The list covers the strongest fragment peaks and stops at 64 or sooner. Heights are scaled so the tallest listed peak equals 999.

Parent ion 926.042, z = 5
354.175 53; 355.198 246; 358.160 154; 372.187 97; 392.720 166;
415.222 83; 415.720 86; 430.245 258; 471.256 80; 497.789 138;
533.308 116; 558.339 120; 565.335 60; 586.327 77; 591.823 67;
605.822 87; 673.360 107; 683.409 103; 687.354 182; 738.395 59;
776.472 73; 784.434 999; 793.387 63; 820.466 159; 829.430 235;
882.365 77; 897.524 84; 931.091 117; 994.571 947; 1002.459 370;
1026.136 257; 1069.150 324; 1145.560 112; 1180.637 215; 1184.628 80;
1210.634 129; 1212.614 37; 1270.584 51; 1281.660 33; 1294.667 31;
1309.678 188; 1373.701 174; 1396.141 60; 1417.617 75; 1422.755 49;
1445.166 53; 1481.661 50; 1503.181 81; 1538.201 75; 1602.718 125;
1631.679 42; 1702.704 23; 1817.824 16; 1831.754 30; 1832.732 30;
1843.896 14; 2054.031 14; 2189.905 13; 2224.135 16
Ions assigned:
- y6, 784.434
- y8, 994.571
- y3, 430.245
- b9³⁺, 355.198
- y10, 1180.637
- y11, 1309.678
- b11²⁺, 687.354
- b11, 1373.701
- y6²⁺, 392.720
- b7, 820.466
- int IED, 358.160
- y8²⁺, 497.789
- b10, 1210.634
- b27²⁺, 1602.718
- y4, 558.339
- y9²⁺, 533.308
- y20²⁺, 1145.560
- b6, 683.409
- b3, 372.187
- b10²⁺, 605.822
- y7, 897.524
- b4, 471.256
- b26²⁺, 1538.201
- b13²⁺, 793.387
- int PIPEK, 565.335
- b3-H2O, 354.175
- b24²⁺, 1445.166
- y12, 1422.755
Potential peptides:
- DKQVLVHWGFYPDSYDTWVHSNDVDAEIEDAPIPEKPWK (99%)
Modified residues: none
Chemical formula: C214H301N51O65
Monoisotopic mass: 4625.1816 Da
Backbone bonds with an ion: 20 of 38
From protein: SWI/SNF complex subunit SMARCC1 (Smarcc1, P97496)
Position in protein: 225-263
Taxon: Mus musculus
Observed mass: 4625.174 Da
Residues the ladder does not order: D1-Q3, L5-V6, W8-G9, P12-D13, S14-V19, H20-V24, D25-A26, P34-E35, P37-K39

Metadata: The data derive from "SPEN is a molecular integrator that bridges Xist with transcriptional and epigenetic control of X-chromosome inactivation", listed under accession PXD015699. Species of origin: Mus musculus. Sample conditions: material: nuclear extract; extract: GFP-trap immunoprecipitate. Proteins were digested with trypsin. Fragment spectra were generated by HCD and measured on Q Exactive HF-X.